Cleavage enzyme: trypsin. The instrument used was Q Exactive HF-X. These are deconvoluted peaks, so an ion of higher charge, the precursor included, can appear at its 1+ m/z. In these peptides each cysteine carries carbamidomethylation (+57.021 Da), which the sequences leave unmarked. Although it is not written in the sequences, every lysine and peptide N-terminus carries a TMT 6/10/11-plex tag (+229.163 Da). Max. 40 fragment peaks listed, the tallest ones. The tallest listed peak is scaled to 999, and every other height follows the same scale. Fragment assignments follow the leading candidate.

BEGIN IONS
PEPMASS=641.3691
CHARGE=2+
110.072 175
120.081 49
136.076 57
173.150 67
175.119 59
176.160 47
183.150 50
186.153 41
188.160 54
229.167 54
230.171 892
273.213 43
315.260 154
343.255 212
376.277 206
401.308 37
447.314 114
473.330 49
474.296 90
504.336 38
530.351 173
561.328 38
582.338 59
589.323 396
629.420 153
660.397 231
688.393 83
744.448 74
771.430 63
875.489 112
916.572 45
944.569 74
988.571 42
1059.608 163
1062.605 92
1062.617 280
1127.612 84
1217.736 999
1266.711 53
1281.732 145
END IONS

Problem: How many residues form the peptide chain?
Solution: Residues: 7.

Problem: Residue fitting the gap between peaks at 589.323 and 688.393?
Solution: With a residue mass of 99.068, valine (V) matches the gap of 99.070.

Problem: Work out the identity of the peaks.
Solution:
230.171,intact tag
315.260,a1
343.255,b1
376.277,y1
447.314,y2
474.296,b2
530.351,y3-CH4SO
561.328,a3
589.323,b3
629.420,y4-CH4SO
660.397,a4
688.393,b4
744.448,y5-CH4SO
771.430,b5-CH4SO
875.489,y6-CH4SO
1281.732,prec

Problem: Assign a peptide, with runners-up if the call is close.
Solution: LMDVM[Oxidation]AK, probability 99%

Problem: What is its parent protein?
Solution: Splicing factor 3A subunit 3 (SF3A3, Q12874), residues 18 to 24.

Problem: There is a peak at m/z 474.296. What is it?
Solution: For m/z 474.296, the assignment is b2: the first 2 residues (LM), charge 1+.